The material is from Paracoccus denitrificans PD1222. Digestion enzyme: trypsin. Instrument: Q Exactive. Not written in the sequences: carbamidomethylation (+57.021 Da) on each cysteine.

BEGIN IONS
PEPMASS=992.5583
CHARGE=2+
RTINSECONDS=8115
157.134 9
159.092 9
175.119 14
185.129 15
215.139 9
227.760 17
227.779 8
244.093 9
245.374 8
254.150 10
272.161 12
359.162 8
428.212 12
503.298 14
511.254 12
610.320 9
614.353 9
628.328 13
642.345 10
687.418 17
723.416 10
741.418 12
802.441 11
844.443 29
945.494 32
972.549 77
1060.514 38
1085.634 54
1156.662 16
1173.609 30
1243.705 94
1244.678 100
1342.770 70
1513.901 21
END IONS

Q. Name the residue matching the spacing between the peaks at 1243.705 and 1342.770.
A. It works out to 99.065, which fits valine (V) (residue mass 99.068).

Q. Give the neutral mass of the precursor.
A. The calculation (m/z − 1.00728) × 2 returns 1983.102 Da.

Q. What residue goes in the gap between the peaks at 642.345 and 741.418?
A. The distance between the peaks is 99.073, which fits the residue mass of valine (V), 99.068.

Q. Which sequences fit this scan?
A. LTGAEGLVSALGIDALSQLR, secure

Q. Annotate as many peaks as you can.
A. 1243.705: y12 | 972.549: y9 | 1342.770: y13 | 1085.634: y10 | 687.418: y6 | 1156.662: y11 | 185.129: internal AL | 175.119: y1 | 503.298: y4 | 741.418: b8 | 272.161: b3 | 511.254: b6-H2O | 802.441: y7 | 254.150: b3-H2O | 642.345: b7 | 157.134: internal AL-CO | 215.139: b2 | 614.353: a7